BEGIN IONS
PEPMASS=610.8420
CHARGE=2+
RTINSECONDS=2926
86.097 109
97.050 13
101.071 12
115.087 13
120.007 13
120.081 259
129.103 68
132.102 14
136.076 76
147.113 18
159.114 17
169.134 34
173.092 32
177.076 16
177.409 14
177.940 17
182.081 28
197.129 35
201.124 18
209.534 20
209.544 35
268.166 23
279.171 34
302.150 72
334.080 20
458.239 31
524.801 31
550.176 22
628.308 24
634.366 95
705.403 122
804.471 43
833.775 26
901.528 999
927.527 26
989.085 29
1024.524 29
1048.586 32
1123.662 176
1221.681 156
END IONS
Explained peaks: y1 +K at 147.11, y5 at 634.37, y6 +A at 705.40, y7 +V at 804.47, y8 +P at 901.53, y9 +F at 1048.59, y9^2 at 524.80, b2 +AT at 173.09, y1-H2O at 129.10, y2-NH3 at 201.12, b3-H2O at 302.15, int PV-CO at 169.13, int PV at 197.13, int PVA at 268.17, imm F at 120.08, imm Y at 136.08
Interpretation: ATFPVAPRYAK
Reliability: 99%
Alternative assignments: none close
Mods: none
Theoretical neutral mass: 1219.6713 Da
Explained intensity: 69%
Bond coverage: 6 of 10
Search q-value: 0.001
From protein: Probable ATP-dependent RNA helicase DHX37 (DHX37, Q8IY37)
Residues: 776-786
Organism: Homo sapiens
Precursor neutral mass: 1219.669 Da

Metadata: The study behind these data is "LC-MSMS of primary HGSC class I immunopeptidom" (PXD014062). The biological source of the sample is Homo sapiens. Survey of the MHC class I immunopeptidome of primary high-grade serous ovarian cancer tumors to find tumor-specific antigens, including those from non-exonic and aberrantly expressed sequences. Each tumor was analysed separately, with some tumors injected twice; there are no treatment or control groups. Tumor homogenized in CHAPS lysis buffer; MHC class I peptides immunoprecipitated with W6/32 antibody beads, dried; nano-LC C18 56-min gradient on Q Exactive HF, data-dependent top-20 MS/MS. Recorded for this sample: material: ovarian tumor tissue; clinical group: high-grade serous ovarian carcinoma; extract: MHC class I immunoprecipitated peptides (W6/32). Enzyme field: none; sample not digested. The instrument in this experiment was Q Exactive HF.